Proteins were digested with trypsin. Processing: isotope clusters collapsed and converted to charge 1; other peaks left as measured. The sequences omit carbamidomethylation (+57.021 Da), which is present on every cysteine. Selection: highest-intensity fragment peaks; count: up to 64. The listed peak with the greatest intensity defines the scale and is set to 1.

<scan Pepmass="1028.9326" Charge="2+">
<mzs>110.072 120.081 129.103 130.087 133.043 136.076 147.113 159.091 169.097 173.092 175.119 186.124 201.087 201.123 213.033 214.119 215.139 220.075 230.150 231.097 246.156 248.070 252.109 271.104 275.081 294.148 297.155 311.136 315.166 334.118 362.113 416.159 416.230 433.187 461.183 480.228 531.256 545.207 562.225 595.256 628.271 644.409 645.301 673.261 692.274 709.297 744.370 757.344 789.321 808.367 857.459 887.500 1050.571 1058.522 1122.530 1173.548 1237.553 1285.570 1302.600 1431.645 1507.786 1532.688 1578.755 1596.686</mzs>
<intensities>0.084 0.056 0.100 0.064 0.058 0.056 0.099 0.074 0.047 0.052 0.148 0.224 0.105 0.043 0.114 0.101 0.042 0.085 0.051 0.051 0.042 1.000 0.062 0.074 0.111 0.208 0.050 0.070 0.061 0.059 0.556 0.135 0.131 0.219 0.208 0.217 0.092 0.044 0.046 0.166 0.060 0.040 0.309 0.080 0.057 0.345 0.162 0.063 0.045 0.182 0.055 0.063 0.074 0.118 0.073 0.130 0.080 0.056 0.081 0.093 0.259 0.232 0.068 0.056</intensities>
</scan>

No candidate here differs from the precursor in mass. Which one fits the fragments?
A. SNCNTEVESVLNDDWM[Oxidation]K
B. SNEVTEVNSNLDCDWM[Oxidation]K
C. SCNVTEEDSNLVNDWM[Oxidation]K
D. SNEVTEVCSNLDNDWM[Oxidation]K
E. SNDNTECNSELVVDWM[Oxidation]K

C. Matching b and y ions: 5 for A, 5 for B, 13 for C, 5 for D and 5 for E.

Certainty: 98%
Identified fragments:
  129.103 y1-H2O
  130.087 y1-NH3
  133.043 imm. C(cam)
  147.113 y1
  159.091 imm. W
  186.124 NV-CO internal
  201.123 VT internal
  214.119 NV internal
  220.075 a2
  230.150 y2-CH4SO
  231.097 TE internal
  248.070 b2
  275.081 CN internal
  294.148 y2
  297.155 NVT-H2O internal
  315.166 NVT internal
  334.118 a3
  362.113 b3
  416.159 NDW internal
  416.230 y3-CH4SO
  433.187 a4
  461.183 b4
  480.228 y3
  531.256 y4-CH4SO
  545.207 b5-NH3
  562.225 b5
  595.256 y4
  645.301 y5-CH4SO
  673.261 b6-H2O
  692.274 y5-NH3
  709.297 y5
  744.370 y6-CH4SO
  808.367 y6
  1058.522 y9-CH4SO
  1122.530 y9
  1173.548 y10-CH4SO
  1237.553 y10
  1302.600 y11-CH4SO
  1431.645 y12-CH4SO
  1532.688 y13-CH4SO
  1596.686 y13